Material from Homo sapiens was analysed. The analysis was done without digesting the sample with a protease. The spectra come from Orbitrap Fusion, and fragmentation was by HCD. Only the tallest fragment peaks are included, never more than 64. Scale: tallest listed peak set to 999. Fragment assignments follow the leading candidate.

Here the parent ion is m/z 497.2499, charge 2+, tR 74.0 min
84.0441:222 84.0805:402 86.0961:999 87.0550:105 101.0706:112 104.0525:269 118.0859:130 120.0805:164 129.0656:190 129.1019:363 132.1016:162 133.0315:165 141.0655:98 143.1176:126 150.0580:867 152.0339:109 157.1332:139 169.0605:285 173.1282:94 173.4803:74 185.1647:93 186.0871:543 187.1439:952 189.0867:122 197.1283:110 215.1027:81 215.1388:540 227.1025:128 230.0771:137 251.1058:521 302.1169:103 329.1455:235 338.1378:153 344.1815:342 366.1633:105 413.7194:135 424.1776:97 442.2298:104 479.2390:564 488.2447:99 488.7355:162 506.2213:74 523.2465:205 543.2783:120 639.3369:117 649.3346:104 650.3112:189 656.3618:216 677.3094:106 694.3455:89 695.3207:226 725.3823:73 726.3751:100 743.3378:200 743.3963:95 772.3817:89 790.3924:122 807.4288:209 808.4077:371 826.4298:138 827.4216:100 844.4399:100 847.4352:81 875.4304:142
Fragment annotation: {"y1": 150.0580, "y2": 251.1058, "y3": 338.1378, "b2": 215.1388, "b5": 543.2783, "b6": 656.3618, "b7": 743.3963, "b8": 844.4399, "b2-H2O": 197.1283, "b6-NH3": 639.3369, "b7-H2O": 725.3823, "b8-H2O": 826.4298, "b8-NH3": 827.4216, "a2": 187.1439, "precursor-H2O++": 488.2447, "precursor-NH3++": 488.7355, "int ST": 189.0867, "int VD": 215.1027, "int DN": 230.0771, "int VDN": 329.1455, "int LVDN": 442.2298, "immonium L/I": 86.0961, "immonium N": 87.0550, "immonium M": 104.0525}
Best candidate: TLVDNISTM - 0.99
Molecular formula: C41H72N10O16S
Mass error: +0.4 ppm
Bond coverage: 5 of 8
From protein: Acyl-coenzyme A thioesterase 13 (ACOT13, Q9NPJ3)
Protein positions: 62-70
Organism: Homo sapiens
Neutral mass: 992.485 Da